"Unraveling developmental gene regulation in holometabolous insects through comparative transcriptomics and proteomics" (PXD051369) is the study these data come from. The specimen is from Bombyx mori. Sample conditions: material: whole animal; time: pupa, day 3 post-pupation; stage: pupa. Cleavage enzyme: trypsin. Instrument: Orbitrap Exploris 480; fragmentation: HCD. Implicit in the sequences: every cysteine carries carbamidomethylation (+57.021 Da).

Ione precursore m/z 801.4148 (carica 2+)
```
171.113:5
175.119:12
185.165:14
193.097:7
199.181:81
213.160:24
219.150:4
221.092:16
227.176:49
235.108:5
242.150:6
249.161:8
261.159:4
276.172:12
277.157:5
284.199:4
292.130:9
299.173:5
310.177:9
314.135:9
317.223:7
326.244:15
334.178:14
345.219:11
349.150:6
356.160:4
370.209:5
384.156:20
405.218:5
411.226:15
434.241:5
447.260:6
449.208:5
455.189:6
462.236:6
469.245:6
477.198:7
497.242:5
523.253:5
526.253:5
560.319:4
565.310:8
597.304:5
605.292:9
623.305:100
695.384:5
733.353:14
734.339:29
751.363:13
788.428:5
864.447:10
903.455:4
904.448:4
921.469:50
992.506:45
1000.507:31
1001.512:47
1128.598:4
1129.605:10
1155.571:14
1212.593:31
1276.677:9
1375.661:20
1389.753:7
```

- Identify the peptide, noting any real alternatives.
  LLYGYAGIQPDTYK [99%]

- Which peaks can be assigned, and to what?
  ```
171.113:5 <int GI>
175.119:12 <unassigned>
185.165:14 <unassigned>
193.097:7 <int YG-CO>
199.181:81 <a2+>
213.160:24 <unassigned>
219.150:4 <unassigned>
221.092:16 <int YG>
227.176:49 <b2+>
235.108:5 <int YA>
242.150:6 <int IQ>
249.161:8 <int LY-CO>
261.159:4 <unassigned>
276.172:12 <unassigned>
277.157:5 <int LY>
284.199:4 <unassigned>
292.130:9 <int GYA>
299.173:5 <int GIQ>
310.177:9 <y2+>
314.135:9 <int PDT>
317.223:7 <unassigned>
326.244:15 <unassigned>
334.178:14 <int LYG>
345.219:11 <unassigned>
349.150:6 <int GYAG>
356.160:4 <unassigned>
370.209:5 <int AGIQ>
384.156:20 <int YGY>
405.218:5 <unassigned>
411.226:15 <y3+>
434.241:5 <unassigned>
447.260:6 <b4+>
449.208:5 <unassigned>
455.189:6 <unassigned>
462.236:6 <unassigned>
469.245:6 <unassigned>
477.198:7 <int PDTY>
497.242:5 <int LYGY>
523.253:5 <unassigned>
526.253:5 <y4+>
560.319:4 <unassigned>
565.310:8 <unassigned>
597.304:5 <unassigned>
605.292:9 <y5-H2O+>
623.305:100 <y5+>
695.384:5 <unassigned>
733.353:14 <y6-H2O+>
734.339:29 <y6-NH3+>
751.363:13 <y6+>
788.428:5 <unassigned>
864.447:10 <y7+>
903.455:4 <y8-H2O+>
904.448:4 <y8-NH3+>
921.469:50 <y8+>
992.506:45 <y9+>
1000.507:31 <unassigned>
1001.512:47 <unassigned>
1128.598:4 <unassigned>
1129.605:10 <unassigned>
1155.571:14 <y10+>
1212.593:31 <y11+>
1276.677:9 <unassigned>
1375.661:20 <y12+>
1389.753:7 <unassigned>
```

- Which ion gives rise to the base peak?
  m/z: 623.305 | Ion: y5+ | Description: the last 5 residues (PDTYK), charge 1+

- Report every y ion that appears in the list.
  y2, y3, y4, y5, y6, y7, y8, y9, y10, y11 and y12.

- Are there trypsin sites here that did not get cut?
  Zero.